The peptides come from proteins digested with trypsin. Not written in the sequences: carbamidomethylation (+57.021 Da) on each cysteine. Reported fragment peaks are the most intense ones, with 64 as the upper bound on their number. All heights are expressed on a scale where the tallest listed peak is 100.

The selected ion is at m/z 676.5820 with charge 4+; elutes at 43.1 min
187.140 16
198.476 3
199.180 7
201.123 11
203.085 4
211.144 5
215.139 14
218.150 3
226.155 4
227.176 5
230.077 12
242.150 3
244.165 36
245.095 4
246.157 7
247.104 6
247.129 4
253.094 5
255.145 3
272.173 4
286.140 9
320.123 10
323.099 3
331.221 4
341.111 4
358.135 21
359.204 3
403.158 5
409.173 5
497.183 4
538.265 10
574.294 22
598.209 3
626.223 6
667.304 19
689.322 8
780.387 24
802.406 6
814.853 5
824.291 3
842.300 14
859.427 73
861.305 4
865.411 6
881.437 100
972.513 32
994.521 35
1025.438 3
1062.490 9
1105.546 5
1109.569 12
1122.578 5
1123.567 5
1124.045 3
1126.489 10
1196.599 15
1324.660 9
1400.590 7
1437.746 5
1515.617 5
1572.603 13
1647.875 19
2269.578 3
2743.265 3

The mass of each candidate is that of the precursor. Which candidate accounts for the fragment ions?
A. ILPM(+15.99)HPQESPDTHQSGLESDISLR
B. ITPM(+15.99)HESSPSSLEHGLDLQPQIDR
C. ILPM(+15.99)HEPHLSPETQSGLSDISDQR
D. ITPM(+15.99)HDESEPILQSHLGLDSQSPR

D. Matched b and y ions by option: 1 for A, 1 for B, 1 for C and 13 for D.

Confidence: 99%
Marked peaks: 859.427 y8 | 972.513 y9 | 574.294 y5 | 1647.875 y15 | 1196.599 y11 | 215.139 b2 | 1109.569 y10 | 1324.660 y12 | 286.140 internal GLD | 689.322 y6 | 802.406 y7 | 626.223 internal PM(+15.99)HDE | 1437.746 y13 | 497.183 internal PM(+15.99)HD | 272.173 y2 | 359.204 y3 | 255.145 y2-NH3